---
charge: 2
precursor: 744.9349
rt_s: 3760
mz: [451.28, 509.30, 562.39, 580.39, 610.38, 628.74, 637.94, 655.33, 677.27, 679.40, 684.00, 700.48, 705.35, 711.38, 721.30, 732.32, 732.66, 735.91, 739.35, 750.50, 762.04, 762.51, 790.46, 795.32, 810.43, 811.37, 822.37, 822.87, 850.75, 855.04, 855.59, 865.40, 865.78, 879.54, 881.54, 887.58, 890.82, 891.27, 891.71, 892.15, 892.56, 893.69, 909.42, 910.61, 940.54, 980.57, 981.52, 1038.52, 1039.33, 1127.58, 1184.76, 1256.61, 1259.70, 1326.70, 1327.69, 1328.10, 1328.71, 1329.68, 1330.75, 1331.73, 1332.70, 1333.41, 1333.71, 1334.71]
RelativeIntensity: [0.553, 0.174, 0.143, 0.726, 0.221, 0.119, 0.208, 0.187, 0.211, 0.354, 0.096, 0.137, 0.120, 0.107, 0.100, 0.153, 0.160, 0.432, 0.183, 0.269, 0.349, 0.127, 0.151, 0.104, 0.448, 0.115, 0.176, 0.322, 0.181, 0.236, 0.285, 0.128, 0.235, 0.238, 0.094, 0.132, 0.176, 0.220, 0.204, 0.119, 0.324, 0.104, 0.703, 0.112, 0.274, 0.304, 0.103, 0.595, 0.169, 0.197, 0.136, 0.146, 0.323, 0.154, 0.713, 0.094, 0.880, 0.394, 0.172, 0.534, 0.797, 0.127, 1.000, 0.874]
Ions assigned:
| m/z | ion |
|---|---|
| 451.28 | y1 |
| 509.30 | b2 |
| 562.39 | y2-H2O |
| 580.39 | y2 |
| 610.38 | b3 |
| 679.40 | y3 |
| 711.38 | a4 |
| 721.30 | b4-H2O |
| 735.91 | parent-H2O^2 |
| 739.35 | b4 |
| 750.50 | y4 |
| 810.43 | b5 |
| 811.37 | b5 isotope |
| 879.54 | y5 |
| 881.54 | a6 |
| 909.42 | b6 |
| 910.61 | b6 isotope |
| 980.57 | y6 |
| 981.52 | y6 isotope |
| 1038.52 | b7 |
| 1039.33 | b7 isotope |
| 1127.58 | y7 |
Best hit: (tmtpro)-GFTEAVEK(tmtpro)
Estimated probability: 0.99
PTMs: a TMTpro tag on the N-terminus and a TMTpro tag on K8 | Calculated monoisotopic mass: 1487.8481 Da | Backbone bonds with an ion: 7 of 7 | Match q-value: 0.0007 | Neutral mass: 1487.855 Da | Residues whose order the peaks leave open: none

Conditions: The material is from Macaca mulatta. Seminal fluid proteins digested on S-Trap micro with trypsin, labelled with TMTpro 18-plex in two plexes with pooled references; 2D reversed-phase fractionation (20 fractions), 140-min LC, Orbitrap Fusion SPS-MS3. Sample conditions: run type: fraction series; material: seminal fluid; mixed conditions: pre-THC, moderate THC, heavy THC and post-discontinuation samples plus pooled reference. Protein digestion was performed with trypsin. Instrument: Orbitrap Fusion. Fragment masses are of low resolution, good to about 0.5 m/z.